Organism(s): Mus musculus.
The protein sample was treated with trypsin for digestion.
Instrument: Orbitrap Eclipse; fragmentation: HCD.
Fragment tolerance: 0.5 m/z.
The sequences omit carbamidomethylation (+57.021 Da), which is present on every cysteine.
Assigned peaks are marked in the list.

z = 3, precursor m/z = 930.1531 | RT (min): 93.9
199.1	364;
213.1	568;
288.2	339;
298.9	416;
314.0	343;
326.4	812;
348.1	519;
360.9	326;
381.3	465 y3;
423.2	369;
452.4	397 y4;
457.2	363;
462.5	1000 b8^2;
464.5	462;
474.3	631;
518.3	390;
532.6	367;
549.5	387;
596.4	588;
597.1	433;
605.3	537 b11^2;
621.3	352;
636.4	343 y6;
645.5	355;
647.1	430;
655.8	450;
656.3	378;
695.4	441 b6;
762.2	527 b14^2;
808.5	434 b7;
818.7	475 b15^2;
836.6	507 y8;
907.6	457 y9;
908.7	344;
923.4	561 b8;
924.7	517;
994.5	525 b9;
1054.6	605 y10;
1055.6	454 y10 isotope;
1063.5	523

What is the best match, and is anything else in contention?
1. RGIHCAIDASQTPDIVFASILAAFSK 99%